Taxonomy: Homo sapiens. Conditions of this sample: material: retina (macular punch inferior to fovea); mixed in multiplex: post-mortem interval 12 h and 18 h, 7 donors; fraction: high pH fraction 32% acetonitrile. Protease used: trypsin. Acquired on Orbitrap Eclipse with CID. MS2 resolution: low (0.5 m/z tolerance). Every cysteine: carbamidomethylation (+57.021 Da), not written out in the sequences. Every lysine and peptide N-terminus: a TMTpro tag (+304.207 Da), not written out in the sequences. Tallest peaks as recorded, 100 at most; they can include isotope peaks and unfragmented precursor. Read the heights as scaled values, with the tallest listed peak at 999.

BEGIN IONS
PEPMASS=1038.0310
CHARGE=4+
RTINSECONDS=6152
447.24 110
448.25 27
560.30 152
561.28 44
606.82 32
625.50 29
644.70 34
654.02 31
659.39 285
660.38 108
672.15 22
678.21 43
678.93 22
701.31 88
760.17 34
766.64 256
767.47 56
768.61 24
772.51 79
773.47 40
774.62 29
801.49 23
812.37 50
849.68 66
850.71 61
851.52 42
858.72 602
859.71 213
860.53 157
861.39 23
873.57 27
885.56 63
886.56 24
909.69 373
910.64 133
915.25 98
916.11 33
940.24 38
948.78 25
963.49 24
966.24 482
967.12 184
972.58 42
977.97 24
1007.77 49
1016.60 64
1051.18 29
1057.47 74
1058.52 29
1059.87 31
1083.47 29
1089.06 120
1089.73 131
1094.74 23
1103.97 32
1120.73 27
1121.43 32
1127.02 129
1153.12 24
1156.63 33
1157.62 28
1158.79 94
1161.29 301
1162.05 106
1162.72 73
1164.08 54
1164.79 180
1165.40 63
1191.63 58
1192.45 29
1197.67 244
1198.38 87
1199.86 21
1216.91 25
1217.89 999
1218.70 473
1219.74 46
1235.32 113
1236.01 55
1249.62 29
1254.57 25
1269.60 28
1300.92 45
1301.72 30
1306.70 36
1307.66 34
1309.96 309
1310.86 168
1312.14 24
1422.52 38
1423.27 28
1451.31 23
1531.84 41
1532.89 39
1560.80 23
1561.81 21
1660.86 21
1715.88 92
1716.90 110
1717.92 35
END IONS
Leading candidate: VMDMLHSMGPDTVVITSSDLPSPQGSNYLIVLGSQR
Match confidence: 99%
PTMs: only the fixed ones
Elemental formula: C173[13C]7H295N45[15N]2O58S3
Precursor error: +0.8 ppm
Bond coverage: 12 of 35
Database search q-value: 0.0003
Source protein: Pyridoxal kinase (PDXK, O00764)
Protein positions: 171-206
What each peak is:
b20++ 1217.89
y16++ 858.72
b15++ 966.24
b14++ 909.69
b22++ 1309.96
b19++ 1161.29
y6+ 659.39
y14++ 766.64
y5+ 560.30
y4+ 447.24
y16+ iso1 1716.90
y6+ iso1 660.38
y17++ 915.25
y16+ 1715.88
y7+ 772.51
y10+ 1162.72
y8+ 885.56
y5+ iso1 561.28
y18++ 972.58
y14+ 1531.84
y7+ iso1 773.47
y14+ iso1 1532.89
y4+ iso1 448.25
y8+ iso1 886.56